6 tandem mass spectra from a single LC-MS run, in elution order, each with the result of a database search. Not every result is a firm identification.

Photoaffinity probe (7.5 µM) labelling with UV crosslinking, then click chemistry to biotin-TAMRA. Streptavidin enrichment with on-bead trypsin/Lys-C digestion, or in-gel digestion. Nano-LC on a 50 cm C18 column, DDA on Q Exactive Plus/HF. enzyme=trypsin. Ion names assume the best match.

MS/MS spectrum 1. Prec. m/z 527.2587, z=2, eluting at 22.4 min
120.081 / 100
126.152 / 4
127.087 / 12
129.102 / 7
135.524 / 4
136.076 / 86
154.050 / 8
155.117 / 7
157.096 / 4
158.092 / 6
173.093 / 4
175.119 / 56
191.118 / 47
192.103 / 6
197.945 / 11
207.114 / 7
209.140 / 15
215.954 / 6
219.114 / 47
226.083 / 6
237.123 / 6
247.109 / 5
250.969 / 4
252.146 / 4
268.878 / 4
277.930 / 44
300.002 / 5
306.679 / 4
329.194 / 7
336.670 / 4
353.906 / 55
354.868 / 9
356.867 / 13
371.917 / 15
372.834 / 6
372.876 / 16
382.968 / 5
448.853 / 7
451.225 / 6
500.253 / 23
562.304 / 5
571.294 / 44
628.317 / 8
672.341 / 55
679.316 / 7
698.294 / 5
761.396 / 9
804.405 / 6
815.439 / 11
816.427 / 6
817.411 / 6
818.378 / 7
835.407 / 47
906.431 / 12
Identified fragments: y1+ 175.119, y4+ 500.253, y5+ 571.294, y6+ 672.341, y6++ 336.670, y7+ 835.407, y8+ 906.431, b2+ 219.114, y1-NH3+ 158.092, y7-H2O+ 817.411, y7-NH3+ 818.378, a2+ 191.118, internal TA 173.093, Imm-F 120.081, Imm-Y 136.076
Putative IDs:
  FAYTASTHR [0.95]
PTMs: none; Molecular formula: C47H68N14O14; Backbone bonds with an ion: 6 of 8; Neutral mass: 1052.503 Da; Residues the ladder does not order: S6-H8

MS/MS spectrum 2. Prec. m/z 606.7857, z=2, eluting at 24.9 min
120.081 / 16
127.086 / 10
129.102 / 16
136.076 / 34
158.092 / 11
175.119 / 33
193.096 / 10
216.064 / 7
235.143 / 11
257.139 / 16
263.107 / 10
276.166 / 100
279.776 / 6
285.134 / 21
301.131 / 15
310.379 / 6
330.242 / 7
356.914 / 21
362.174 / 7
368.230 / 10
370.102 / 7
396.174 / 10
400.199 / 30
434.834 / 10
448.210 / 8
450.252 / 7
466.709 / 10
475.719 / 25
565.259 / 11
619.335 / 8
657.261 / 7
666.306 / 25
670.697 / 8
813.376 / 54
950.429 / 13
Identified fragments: y1+ 175.119, y2+ 276.166, y5+ 565.259, y6+ 666.306, y7+ 813.376, y8+ 950.429, y8++ 475.719, b3+ 400.199, y1-NH3+ 158.092, y8-H2O++ 466.709, a2+ 235.143, internal HF-CO 257.139, internal HF 285.134, internal YH 301.131, Imm-F 120.081, Imm-Y 136.076
Putative IDs:
  VYHFTSSDTR [0.98]
PTMs: none; Molecular formula: C53H77N15O18; Backbone bonds with an ion: 6 of 9; Neutral mass: 1211.557 Da; Residues the ladder does not order: V1-Y2, S6-D8

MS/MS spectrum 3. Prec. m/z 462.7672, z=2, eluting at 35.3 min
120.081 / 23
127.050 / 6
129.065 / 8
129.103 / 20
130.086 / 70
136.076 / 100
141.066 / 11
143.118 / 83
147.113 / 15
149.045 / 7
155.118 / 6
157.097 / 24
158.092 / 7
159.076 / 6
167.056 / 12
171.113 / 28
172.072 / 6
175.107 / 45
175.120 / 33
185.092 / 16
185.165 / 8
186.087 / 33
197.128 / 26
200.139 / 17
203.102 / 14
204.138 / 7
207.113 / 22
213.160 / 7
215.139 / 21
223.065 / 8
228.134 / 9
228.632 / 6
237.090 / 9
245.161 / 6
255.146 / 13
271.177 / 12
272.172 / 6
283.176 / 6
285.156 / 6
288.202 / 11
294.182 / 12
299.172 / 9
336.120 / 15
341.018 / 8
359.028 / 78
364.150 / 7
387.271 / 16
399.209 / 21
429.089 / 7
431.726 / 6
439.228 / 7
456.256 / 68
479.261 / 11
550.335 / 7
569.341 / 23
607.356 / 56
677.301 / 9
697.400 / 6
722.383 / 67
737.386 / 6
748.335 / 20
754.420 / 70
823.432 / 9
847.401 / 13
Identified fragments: y1+ 175.120, y2+ 272.172, y4+ 456.256, y4++ 228.632, y5+ 569.341, y6+ 697.400, y7+ 754.420, b2+ 171.113, b3+ 228.134, y1-NH3+ 158.092, y2-NH3+ 255.146, y4-NH3+ 439.228, a2+ 143.118, a3+ 200.139, internal VGQ 285.156, internal GQL 299.172
Putative IDs:
  AVGQLPSPR [0.95]
PTMs: none; Molecular formula: C40H69N13O12; Backbone bonds with an ion: 6 of 8; Neutral mass: 923.520 Da; Residues the ladder does not order: A1-V2, P6-S7
Looks chimeric with: TTDGYVLR [z=2] - b2+ 203.102, y2+ 288.202, y3+ 387.271, y4+ 550.335, y5+ 607.356, y6+ 722.383, y7+ 823.432

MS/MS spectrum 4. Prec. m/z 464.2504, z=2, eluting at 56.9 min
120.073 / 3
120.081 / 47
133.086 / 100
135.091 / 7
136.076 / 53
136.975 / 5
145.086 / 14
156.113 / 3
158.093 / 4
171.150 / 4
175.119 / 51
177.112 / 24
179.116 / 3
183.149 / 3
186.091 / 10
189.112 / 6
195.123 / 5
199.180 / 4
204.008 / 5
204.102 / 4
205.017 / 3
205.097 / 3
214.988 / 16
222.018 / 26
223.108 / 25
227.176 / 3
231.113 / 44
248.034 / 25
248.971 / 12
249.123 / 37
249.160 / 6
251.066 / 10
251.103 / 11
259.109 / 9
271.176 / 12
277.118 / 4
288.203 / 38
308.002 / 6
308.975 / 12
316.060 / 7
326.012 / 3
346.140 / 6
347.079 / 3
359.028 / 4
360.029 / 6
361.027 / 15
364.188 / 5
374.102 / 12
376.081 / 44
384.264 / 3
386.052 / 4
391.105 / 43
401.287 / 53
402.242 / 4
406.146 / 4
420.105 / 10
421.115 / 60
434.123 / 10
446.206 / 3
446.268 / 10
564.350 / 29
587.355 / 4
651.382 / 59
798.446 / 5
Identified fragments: y1+ 175.119, y2+ 288.203, y3+ 401.287, y4+ 564.350, y5+ 651.382, y6+ 798.446, b2+ 277.118, y1-NH3+ 158.093, y2-NH3+ 271.176, y3-NH3+ 384.264, b2-H2O+ 259.109, b3-H2O+ 346.140, a2+ 249.123, internal SYI 364.188, Imm-F 120.081, Imm-Y 136.076
Putative IDs:
  EFSYIIR [0.95]
PTMs: none; Molecular formula: C44H66N10O12; Backbone bonds with an ion: 6 of 6; Neutral mass: 926.486 Da; Residues the ladder does not order: none

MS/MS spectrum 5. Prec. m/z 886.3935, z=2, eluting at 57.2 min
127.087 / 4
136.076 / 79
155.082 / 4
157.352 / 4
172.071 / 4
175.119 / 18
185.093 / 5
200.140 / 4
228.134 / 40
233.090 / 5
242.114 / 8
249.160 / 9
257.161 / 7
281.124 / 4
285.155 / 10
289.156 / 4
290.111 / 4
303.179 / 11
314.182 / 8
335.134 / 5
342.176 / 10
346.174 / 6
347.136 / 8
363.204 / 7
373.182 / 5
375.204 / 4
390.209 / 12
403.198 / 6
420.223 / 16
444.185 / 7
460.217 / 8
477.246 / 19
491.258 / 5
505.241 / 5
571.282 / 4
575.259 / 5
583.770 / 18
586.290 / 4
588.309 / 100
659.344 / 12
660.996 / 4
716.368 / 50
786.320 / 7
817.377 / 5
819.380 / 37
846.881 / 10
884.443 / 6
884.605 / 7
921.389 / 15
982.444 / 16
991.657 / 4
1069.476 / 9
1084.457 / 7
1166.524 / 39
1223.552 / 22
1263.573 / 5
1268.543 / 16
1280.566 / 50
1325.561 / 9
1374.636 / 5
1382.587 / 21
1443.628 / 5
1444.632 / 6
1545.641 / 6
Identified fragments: none
Putative IDs: no reliable match
Neutral mass: 1770.772 Da

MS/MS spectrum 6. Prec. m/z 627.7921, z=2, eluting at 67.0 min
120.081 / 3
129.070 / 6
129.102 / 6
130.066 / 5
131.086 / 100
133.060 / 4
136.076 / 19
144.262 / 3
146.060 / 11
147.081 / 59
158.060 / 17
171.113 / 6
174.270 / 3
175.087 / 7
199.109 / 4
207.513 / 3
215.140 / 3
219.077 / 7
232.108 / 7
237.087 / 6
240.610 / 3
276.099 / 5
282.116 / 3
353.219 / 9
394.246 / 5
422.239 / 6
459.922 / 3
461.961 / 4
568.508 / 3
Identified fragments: none
Putative IDs: no reliable match
Neutral mass: 1253.570 Da